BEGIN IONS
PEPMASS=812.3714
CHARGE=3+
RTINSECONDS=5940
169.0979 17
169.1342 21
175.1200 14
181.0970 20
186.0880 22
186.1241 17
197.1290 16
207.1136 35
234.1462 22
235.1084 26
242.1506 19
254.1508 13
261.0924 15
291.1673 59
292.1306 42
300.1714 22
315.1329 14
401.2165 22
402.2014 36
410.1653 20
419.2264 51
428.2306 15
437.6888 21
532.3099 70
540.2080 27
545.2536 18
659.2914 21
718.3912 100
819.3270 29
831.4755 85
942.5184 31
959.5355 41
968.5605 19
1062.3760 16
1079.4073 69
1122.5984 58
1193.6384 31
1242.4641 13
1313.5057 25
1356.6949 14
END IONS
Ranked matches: {"NNK[+57.0215]MNC[+57.0215]MEYAYQLWLQGSK": "uncertain", "[+57.0215]-NNKMNC[+57.0215]MEYAYQLWLQGSK": "outside chance", "NNKM[+57.0215]NC[+57.0215]MEYAYQLWLQGSK": "outside chance"}
Peak annotations for the leading candidate:
y2+ +SK 234.1462
y3+ +G 291.1673
y4+ +Q 419.2264
y5+ +L 532.3099
y6+ +W 718.3912
y7+ +L 831.4755
y8+ +Q 959.5355
y9+ +Y 1122.5984
y10+ +A 1193.6384
y11+ +Y 1356.6949
b4+ 545.2536
b5+ +N 659.2914
b6+ +C[+57.0215] 819.3270
b6++ 410.1653
b8+ +ME 1079.4073
b8++ 540.2080
b9+ +Y 1242.4641
b10+ +A 1313.5057
y4-H2O+ 401.2165
y4-NH3+ 402.2014
y8-NH3+ 942.5184
b8-NH3+ 1062.3760
internal QG 186.0880
internal YA-CO 207.1136
internal YA 235.1084
internal QL 242.1506
internal ME 261.0924
internal YQ 292.1306
internal LW 300.1714
internal QLW 428.2306

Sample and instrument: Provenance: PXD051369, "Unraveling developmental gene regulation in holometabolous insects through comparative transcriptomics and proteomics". This sample is of Bombyx mori origin. Recorded for this sample: material: whole animal; time: pupa, day 3 post-pupation; stage: pupa. The protease here was trypsin. Instrument and fragmentation method: Orbitrap Exploris 480, HCD.